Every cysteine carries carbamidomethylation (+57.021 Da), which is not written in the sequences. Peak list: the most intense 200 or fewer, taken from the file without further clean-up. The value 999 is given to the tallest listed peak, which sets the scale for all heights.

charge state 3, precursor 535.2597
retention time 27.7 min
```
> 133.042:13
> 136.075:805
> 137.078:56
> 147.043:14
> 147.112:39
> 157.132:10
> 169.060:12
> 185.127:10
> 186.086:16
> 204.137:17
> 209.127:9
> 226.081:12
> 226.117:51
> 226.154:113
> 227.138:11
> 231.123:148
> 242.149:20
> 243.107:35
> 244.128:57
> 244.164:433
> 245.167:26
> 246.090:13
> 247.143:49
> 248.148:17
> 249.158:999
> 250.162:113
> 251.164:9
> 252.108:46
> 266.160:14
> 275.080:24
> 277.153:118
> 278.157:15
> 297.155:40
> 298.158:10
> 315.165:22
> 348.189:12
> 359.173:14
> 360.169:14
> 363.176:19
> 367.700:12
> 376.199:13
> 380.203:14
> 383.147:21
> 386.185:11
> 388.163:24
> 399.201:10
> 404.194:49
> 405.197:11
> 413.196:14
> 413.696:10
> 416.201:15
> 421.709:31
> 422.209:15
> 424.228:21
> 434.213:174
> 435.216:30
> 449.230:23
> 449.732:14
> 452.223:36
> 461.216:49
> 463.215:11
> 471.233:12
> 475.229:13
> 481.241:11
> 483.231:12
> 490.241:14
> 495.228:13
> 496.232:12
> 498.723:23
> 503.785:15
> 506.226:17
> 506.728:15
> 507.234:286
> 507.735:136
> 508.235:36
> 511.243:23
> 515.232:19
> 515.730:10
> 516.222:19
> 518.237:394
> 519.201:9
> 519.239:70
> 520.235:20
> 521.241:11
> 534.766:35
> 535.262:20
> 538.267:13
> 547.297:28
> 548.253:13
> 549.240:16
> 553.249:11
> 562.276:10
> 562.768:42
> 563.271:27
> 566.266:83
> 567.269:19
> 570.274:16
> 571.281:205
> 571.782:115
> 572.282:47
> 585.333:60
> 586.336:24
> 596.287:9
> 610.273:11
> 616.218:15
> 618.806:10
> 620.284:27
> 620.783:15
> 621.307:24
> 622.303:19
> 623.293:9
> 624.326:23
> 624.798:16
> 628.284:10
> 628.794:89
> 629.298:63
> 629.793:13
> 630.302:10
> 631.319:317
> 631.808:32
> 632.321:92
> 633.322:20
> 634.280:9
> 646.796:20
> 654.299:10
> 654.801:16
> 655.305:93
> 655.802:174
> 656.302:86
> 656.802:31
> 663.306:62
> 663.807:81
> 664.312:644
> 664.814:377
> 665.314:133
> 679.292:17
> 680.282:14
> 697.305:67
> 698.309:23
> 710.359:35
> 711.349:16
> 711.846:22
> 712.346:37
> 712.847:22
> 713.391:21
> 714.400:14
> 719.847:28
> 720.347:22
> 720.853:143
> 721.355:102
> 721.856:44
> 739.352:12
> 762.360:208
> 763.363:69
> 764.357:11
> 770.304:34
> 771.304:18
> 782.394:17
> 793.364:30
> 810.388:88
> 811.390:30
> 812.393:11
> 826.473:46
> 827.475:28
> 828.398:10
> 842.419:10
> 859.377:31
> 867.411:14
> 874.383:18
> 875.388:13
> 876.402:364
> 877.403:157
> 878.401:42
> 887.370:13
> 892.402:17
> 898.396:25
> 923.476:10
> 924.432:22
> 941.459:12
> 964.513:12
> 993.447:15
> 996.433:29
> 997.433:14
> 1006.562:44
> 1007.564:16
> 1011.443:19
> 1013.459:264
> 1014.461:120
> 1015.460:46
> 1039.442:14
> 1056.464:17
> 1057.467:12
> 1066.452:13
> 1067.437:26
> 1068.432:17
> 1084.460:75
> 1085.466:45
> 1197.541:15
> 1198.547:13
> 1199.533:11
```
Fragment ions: y(1) +K at 147.11 | y(2) +P at 244.16 | y(3) +C at 404.19 | y(4) +G at 461.22 | y(5) +G at 518.24 | y(6) +L at 631.32 | y(7) +M at 762.36 | y(8) +N at 876.40 | y(9) +H at 1013.46 | y(9)++ at 507.23 | y(10)++ +K at 571.28 | y(11)++ +D at 628.79 | y(12)++ +A at 664.31 | y(13)++ +I at 720.85 | b(2) +YI at 277.15 | b(3) +A at 348.19 | b(4) +D at 463.22 | b(7) +KHN at 842.42 | b(7)++ at 421.71 | y(2)-H2O at 226.15 | y(2)-NH3 at 227.14 | y(3)-H2O at 386.19 | y(8)-NH3 at 859.38 | y(9)-NH3 at 996.43 | y(9)-NH3++ at 498.72 | y(10)-NH3++ at 562.77 | y(11)-NH3++ at 620.28 | y(12)-H2O++ at 655.31 | y(12)-NH3++ at 655.80 | y(13)-H2O++ at 711.85 | y(13)-NH3++ at 712.35 | b(6)-H2O at 710.36 | b(6)-NH3 at 711.35 | b(7)-NH3++ at 413.20 | a(2) at 249.16 | precursor+++ at 535.26 | int IA-CO at 157.13 | int IA at 185.13 | int DK at 244.13 | int NM at 246.09 | int HN at 252.11 | int KH at 266.16 | int GGC at 275.08 | int ADK at 315.17 | int NML at 359.17 | int KHN at 380.20 | int HNM at 383.15 | int LGGC at 388.16 | int ADKH at 452.22 | int DKHN at 495.23 | int HNML at 496.23 | int KHNM at 511.24 | imm C(cam) at 133.04 | imm Y at 136.08 | imm Y isotope at 137.08 | y(2) isotope at 245.17 | a(2) isotope at 250.16 | a(2) 2nd isotope at 251.16 | b(2) isotope at 278.16 | y(3) isotope at 405.20 | b(7)-NH3++ isotope at 413.70 | b(7)++ isotope at 422.21 | y(9)++ isotope at 507.74 | y(9)++ 2nd isotope at 508.24 | y(5) isotope at 519.24 | y(10)-NH3++ isotope at 563.27 | y(10)++ isotope at 571.78 | y(10)++ 2nd isotope at 572.28 | y(11)-NH3++ isotope at 620.78 | y(11)++ isotope at 629.30 | y(6) isotope at 632.32 | y(6) 2nd isotope at 633.32 | y(12)-NH3++ isotope at 656.30 | y(12)-NH3++ 2nd isotope at 656.80 | y(12)++ isotope at 664.81 | y(12)++ 2nd isotope at 665.31 | y(13)-NH3++ isotope at 712.85 | y(13)++ isotope at 721.36 | y(13)++ 2nd isotope at 721.86 | y(7) isotope at 763.36 | y(8) isotope at 877.40 | y(8) 2nd isotope at 878.40 | y(9)-NH3 isotope at 997.43 | y(9) isotope at 1014.46 | y(9) 2nd isotope at 1015.46
Sequences that fit:
  YIADKHNMLGGCPK: 0.99
Modifications: only the fixed ones | Molecular formula: C69H110N20O20S2 | Theoretical neutral mass: 1602.7647 Da | Explained intensity: 76% | Backbone bonds with an ion: 13 of 13 | Taxon: Schistosoma japonicum | Order not shown by the fragments: none

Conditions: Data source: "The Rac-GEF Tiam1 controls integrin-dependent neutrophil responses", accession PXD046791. Sample: Mus musculus. Sample conditions: material: neutrophils; treatment: fMLP; bait GST-Rac1-G15A; extract: GST-Rac1-G15A pull-down, high-pH reversed-phase fractions. Proteolysis was carried out with trypsin. The fragmentation method was HCD, and the measurements were made on Orbitrap Fusion Lumos.